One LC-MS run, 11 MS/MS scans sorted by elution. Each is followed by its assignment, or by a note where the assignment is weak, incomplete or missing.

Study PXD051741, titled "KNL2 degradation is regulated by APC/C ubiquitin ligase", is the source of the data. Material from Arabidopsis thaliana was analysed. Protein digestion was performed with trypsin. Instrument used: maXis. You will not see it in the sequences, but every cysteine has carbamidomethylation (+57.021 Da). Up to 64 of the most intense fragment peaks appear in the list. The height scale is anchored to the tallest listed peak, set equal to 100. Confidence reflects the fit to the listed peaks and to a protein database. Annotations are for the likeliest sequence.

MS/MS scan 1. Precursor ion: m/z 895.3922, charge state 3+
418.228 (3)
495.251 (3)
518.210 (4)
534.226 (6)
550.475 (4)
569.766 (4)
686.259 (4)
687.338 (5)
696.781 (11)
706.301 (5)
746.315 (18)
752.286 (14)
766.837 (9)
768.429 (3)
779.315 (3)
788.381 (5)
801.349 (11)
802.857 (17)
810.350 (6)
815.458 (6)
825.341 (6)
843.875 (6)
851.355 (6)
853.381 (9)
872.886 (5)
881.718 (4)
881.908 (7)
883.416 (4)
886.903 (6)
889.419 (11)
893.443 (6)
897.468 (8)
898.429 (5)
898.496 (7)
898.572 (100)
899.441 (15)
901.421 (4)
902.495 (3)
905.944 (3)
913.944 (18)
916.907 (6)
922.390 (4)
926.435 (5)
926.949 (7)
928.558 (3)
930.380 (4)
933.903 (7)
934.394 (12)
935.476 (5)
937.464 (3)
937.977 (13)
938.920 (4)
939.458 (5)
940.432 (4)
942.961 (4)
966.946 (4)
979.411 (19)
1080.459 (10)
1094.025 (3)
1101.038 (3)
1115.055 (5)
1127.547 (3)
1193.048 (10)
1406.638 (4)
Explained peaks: y6 (752.286); y7 (851.355); y8 (922.390); y9 (979.411); y10 (1080.459); b13++ (696.781); b14++ (746.315); b15++ (802.857); b16++ (853.381); b19++ (966.946); b17-H2O++ (872.886)
Sequences that fit: {"AEHHTEGCNAGIDVITGAVGDM[+15.9949]EER": 0.90}
Modified residues: oxidation on M22
Intensity explained: 23%
Precursor neutral mass: 2683.155 Da

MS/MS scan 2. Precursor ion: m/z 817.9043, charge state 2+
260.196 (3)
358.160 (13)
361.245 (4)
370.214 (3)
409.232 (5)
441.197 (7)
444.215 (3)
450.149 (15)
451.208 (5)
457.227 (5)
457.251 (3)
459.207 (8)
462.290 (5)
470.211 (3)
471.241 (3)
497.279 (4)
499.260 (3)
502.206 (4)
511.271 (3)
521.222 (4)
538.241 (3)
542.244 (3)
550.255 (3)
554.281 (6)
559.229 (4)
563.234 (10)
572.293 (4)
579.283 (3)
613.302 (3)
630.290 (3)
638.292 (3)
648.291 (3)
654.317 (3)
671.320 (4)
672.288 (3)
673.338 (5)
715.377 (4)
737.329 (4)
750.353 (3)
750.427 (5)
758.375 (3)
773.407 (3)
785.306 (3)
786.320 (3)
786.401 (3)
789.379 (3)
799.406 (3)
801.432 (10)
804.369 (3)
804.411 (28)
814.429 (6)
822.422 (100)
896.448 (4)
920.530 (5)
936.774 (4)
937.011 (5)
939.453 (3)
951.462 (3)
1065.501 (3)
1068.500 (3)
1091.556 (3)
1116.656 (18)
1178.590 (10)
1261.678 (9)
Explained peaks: y7 (737.329); y9 (951.462); y10 (1065.501); y11 (1178.590); b3 (358.160); b4 (457.227)
Sequences that fit: {"VEEVLNTIADSESTK": 0.90}
Modified residues: none
Intensity explained: 9%
Precursor neutral mass: 1633.794 Da

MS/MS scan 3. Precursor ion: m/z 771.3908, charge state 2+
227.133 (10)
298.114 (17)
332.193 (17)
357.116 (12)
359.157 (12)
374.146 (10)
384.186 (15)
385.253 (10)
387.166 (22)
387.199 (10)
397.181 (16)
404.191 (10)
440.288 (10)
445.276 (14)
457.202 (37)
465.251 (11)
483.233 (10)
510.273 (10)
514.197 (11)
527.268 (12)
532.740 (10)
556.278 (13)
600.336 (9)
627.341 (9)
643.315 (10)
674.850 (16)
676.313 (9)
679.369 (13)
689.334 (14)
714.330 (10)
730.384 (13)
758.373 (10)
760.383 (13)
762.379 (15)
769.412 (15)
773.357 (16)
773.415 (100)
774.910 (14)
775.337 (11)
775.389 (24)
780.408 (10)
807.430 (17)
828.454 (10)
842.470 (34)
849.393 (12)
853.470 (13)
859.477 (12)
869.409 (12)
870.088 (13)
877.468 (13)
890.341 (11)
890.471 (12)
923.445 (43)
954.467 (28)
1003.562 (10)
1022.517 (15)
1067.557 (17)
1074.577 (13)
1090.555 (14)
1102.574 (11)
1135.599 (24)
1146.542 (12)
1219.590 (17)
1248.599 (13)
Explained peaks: y3 (332.193); y4 (445.276); y6 (679.369); y7 (807.430); y8 (954.467); y9 (1067.557); b3 (404.191); y8-CH4SO (890.471); b3-NH3 (387.166); precursor-H2O++ (762.379)
Sequences that fit: {"QFQALM[+15.9949]QAYINAK": 0.99}
Modified residues: oxidation on M6
Intensity explained: 17%
Precursor neutral mass: 1540.767 Da

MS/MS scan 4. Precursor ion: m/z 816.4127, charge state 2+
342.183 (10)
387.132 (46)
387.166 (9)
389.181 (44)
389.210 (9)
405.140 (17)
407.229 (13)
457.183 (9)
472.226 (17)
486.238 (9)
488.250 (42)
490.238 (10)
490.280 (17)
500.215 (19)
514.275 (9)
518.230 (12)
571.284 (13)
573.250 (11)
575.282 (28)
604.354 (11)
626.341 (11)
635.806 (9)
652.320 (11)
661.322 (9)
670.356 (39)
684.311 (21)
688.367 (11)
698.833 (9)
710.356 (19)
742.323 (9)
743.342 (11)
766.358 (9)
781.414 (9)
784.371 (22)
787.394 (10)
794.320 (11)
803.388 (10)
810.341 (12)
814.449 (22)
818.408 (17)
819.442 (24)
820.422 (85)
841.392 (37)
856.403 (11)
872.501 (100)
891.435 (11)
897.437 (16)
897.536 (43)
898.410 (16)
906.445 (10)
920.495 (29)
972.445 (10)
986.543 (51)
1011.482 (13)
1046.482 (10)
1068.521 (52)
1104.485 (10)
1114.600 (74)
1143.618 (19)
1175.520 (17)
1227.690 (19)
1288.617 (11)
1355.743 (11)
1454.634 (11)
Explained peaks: y4 (490.280); y8 (872.501); y9 (986.543); y10 (1114.600); y11 (1227.690); y12 (1355.743); b3 (405.140); b4 (518.230); b3-H2O (387.132); b4-H2O (500.215); b6-H2O (742.323)
Sequences that fit: {"EM[+15.9949]QIQNPTAIMIAR": 0.90}
Modified residues: oxidation on M2
Intensity explained: 28%
Precursor neutral mass: 1630.811 Da

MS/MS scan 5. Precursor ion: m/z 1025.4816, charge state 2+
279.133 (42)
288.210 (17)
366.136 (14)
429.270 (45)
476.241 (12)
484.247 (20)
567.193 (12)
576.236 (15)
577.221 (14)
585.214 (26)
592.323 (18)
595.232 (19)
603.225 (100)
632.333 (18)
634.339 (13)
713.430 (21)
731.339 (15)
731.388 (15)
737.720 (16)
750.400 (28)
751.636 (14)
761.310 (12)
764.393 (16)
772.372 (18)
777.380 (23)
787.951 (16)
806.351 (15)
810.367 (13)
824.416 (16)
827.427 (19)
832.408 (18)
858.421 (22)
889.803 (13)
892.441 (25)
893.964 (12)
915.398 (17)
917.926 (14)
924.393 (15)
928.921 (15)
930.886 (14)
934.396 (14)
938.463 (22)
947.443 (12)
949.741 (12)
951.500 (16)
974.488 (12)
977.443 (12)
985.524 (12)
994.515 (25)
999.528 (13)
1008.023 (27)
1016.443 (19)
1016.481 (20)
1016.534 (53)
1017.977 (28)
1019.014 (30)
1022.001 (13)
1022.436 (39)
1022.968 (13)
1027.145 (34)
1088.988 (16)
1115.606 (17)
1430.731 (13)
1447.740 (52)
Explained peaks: y8 (994.515); y12 (1447.740); y14++ (832.408); b6 (603.225); y12-NH3 (1430.731); b6-H2O (585.214); precursor-H2O++ (1016.481)
Sequences that fit: {"SPDSSEPDIQELSFTELR": 0.60}
Precursor neutral mass: 2048.949 Da

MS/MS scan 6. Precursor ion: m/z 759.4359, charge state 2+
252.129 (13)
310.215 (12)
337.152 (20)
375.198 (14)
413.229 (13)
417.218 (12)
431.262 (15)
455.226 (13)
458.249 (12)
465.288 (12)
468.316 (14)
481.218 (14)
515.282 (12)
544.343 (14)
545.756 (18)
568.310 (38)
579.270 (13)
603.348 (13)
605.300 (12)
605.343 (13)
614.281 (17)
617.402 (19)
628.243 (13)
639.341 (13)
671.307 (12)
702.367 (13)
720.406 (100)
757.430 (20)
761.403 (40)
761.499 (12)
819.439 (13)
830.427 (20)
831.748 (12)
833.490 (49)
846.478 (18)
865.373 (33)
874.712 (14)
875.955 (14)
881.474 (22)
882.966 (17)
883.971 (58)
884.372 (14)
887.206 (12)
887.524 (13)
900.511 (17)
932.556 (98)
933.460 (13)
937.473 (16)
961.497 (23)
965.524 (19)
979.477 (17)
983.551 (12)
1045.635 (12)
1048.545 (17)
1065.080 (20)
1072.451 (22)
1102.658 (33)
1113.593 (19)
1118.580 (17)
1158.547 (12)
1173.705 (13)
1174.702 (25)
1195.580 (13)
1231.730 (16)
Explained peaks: y6 (720.406); y7 (833.490); y8 (932.556); y9 (1045.635); y10 (1102.658); y11 (1173.705); y5-H2O (605.343); b6-H2O (455.226); b7-H2O (568.310); internal VLP (310.215)
Sequences that fit: {"TSVGAGIVLPTSLFR": 0.90}
Modified residues: none
Intensity explained: 29%
Precursor neutral mass: 1516.857 Da

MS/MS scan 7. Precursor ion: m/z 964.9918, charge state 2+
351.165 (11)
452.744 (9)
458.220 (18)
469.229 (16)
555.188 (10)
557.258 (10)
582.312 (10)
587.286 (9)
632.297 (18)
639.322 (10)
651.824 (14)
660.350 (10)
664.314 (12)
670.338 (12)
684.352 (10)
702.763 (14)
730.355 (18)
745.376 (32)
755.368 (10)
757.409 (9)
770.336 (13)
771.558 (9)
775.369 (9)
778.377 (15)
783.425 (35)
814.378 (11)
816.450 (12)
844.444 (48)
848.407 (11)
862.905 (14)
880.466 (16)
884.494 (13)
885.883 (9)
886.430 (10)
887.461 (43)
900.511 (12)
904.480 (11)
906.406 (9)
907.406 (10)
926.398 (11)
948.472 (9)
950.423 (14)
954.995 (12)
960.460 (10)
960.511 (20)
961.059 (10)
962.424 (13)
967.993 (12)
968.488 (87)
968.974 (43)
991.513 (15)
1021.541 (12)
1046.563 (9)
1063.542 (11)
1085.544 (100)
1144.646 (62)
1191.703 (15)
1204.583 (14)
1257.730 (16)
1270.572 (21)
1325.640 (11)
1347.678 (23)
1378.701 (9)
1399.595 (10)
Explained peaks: y9 (1085.544); y11 (1347.678); b4 (469.229); b5 (582.312); b6 (745.376); b7 (844.444); y9-CH4SO (1021.541); a7 (816.450)
Sequences that fit: {"LPEELYVPGAVYYLM[+15.9949]R": 0.90}
Modified residues: oxidation on M15
Intensity explained: 22%
Precursor neutral mass: 1927.969 Da

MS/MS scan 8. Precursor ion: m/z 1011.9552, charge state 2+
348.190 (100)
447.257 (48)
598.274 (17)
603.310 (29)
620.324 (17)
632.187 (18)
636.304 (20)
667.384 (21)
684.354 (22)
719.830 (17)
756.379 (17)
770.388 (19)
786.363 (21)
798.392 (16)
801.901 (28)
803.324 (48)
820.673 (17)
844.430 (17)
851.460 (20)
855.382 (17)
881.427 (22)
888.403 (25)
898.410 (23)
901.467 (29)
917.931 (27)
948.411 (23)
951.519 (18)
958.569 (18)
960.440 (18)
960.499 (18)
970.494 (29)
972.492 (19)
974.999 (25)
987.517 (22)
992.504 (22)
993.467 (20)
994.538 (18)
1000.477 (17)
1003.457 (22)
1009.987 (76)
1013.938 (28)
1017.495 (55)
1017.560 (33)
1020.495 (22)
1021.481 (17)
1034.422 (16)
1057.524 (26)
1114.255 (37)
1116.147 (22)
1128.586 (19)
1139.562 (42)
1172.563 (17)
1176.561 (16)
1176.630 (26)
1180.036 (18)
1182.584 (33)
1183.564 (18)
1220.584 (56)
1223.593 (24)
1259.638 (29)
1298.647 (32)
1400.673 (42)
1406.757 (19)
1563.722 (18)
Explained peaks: y6 (786.363); y8 (970.494); y10 (1220.584); y13 (1563.722); b7 (803.324)
Sequences that fit: {"ADCLDDLSYAIM[+15.9949]YEVTK": 0.90}
Modified residues: oxidation on M12
Intensity explained: 10%
Precursor neutral mass: 2021.896 Da

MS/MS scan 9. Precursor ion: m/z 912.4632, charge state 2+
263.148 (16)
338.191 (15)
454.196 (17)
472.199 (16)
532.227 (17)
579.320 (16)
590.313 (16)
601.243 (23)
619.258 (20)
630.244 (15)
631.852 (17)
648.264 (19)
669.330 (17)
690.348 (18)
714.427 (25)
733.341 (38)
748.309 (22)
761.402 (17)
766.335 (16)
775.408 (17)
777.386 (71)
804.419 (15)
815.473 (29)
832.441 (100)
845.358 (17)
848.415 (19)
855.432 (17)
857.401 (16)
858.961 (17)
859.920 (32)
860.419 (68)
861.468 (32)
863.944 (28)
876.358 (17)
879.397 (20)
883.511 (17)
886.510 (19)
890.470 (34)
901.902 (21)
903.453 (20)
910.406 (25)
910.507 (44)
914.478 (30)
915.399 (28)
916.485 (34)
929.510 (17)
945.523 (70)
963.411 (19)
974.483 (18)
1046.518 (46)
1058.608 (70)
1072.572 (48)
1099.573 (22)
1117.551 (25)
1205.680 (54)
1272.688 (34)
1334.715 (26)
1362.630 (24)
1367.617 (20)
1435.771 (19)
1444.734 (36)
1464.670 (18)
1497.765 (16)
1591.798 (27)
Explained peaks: y7 (761.402); y8 (832.441); y9 (945.523); y10 (1058.608); y11 (1205.680); y12 (1334.715); y13 (1435.771); b6 (619.258); b7 (766.335); b8 (879.397); b5-H2O (472.199); b6-H2O (601.243); b7-H2O (748.309); b9-H2O (974.483); precursor-H2O++ (903.453)
Sequences that fit: {"ASETTEFIIAEAETALK": 0.90}
Modified residues: none
Intensity explained: 29%
Precursor neutral mass: 1822.912 Da

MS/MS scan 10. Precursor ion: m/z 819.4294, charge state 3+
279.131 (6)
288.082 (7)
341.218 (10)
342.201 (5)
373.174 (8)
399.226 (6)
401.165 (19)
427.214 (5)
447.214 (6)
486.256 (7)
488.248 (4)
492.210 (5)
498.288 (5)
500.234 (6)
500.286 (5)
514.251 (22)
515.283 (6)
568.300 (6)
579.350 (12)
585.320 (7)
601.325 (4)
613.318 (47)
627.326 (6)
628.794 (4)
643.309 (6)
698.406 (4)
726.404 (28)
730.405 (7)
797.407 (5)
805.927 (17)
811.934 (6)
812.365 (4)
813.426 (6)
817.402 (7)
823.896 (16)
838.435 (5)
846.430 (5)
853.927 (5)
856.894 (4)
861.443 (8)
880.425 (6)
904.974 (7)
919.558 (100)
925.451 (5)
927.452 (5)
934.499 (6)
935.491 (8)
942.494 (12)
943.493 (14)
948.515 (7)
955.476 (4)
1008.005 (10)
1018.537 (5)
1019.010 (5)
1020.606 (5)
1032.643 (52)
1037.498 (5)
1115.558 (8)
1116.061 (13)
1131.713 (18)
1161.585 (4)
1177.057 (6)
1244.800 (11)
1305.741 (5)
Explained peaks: y4 (488.248); y5 (601.325); y8 (948.515); y14++ (805.927); y17++ (1008.005); y19++ (1115.558); b7 (846.430); b8 (943.493); y14-NH3++ (797.407); y15-NH3++ (861.443); y16-H2O++ (934.499); precursor-H2O+++ (813.426); y19++ isotope (1116.061)
Sequences that fit: {"LLSQEFQPSVEHLISFLPESR": 0.90}
Modified residues: none
Intensity explained: 16%
Precursor neutral mass: 2455.266 Da

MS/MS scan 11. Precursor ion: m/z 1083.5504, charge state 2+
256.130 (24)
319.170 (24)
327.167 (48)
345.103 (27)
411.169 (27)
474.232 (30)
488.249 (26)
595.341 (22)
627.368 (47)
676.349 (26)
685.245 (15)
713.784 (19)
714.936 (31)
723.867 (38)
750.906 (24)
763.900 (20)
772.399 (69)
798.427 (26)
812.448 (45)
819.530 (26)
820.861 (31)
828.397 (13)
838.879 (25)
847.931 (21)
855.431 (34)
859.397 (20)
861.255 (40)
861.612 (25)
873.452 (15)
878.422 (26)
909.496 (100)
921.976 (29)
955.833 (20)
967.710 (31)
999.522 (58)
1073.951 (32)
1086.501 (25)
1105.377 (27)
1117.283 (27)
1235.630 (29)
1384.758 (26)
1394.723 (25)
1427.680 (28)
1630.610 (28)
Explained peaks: y3 (319.170); y7 (812.448); y8 (909.496); y12 (1394.723); b3 (256.130); b4 (327.167); b5 (474.232); b8 (772.399); b10 (999.522)
Sequences that fit: {"[+42.0106]-AAAAFGQLNLEEPPPIWGSR": 0.90}
Modified residues: acetylation on the N-terminus
Intensity explained: 31%
Precursor neutral mass: 2165.086 Da